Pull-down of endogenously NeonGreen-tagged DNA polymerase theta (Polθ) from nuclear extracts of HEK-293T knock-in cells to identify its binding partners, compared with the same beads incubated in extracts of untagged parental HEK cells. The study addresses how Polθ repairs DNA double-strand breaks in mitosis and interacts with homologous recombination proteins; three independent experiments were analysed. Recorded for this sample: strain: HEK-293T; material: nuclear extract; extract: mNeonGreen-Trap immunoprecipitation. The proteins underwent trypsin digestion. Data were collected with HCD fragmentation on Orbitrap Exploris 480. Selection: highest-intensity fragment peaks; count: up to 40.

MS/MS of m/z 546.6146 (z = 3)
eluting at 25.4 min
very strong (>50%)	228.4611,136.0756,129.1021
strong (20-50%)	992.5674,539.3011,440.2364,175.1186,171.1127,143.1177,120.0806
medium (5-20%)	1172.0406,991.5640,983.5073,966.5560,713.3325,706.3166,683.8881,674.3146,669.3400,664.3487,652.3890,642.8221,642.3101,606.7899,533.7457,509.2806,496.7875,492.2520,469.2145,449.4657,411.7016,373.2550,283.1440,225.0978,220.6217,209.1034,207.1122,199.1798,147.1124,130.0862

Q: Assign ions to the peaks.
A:
  175.1186 y1
  440.2364 y3
  220.6217 y3²⁺
  539.3011 y4
  652.3890 y5
  966.5560 y8
  664.3487 y11²⁺
  283.1440 a2
  120.0806 F immonium
  136.0756 Y immonium

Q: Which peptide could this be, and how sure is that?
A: YFSHHSNLIVHQR - confident

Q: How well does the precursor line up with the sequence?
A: Error in ppm: -0.2 (calculated m/z 546.6147).

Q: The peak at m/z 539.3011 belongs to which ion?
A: At m/z 539.3011: y4, corresponding to the last 4 residues (VHQR), charge 1+.

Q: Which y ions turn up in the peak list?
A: y1, y3, y4, y5, y8 and y11.